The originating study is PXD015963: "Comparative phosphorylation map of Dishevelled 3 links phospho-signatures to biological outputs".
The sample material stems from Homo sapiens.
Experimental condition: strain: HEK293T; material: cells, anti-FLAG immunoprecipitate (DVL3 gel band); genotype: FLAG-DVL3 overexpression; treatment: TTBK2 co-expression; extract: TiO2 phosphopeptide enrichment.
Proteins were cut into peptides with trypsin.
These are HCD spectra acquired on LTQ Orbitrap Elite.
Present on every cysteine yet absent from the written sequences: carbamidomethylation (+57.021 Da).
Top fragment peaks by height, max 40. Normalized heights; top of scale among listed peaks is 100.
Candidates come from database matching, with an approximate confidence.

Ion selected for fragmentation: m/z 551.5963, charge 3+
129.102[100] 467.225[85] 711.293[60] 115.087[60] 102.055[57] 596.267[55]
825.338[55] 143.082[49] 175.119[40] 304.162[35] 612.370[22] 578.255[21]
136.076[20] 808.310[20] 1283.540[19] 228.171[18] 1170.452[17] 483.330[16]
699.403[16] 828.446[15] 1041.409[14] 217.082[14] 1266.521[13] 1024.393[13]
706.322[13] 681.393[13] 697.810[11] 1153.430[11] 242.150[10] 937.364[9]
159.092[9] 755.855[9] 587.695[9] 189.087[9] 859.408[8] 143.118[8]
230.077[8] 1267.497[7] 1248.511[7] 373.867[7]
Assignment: AAVKLESENDEYER
Confidence in the match: secure, 99%
Chemical formula: C69H109N19O28
Mass error: -1.1 ppm
Explained intensity: 83%
Cleavages seen: 12 of 13
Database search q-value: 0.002
From protein: Pre-mRNA-processing factor 6 (PRPF6, O94906)
Taxon: Homo sapiens
Cleavage: one end was not made by the enzyme
Fragment matches:
- y3, 467.225
- y5, 711.293
- a2, 115.087
- immonium E, 102.055
- y4, 596.267
- y6, 825.338
- b2, 143.082
- y1, 175.119
- y2, 304.162
- b6, 612.370
- y4-18, 578.255
- immonium Y, 136.076
- y6-17, 808.310
- y10, 1283.540
- internal VK, 228.171
- y9, 1170.452
- b5, 483.330
- b7, 699.403
- b8, 828.446
- y8, 1041.409
- internal ES, 217.082
- y10-17, 1266.521
- y8-17, 1024.393
- y11(2+), 706.322
- b7-18, 681.393
- y11-17(2+), 697.810
- y9-17, 1153.430
- b3, 242.150
- y12(2+), 755.855
- internal ES-28, 189.087
- internal ND, 230.077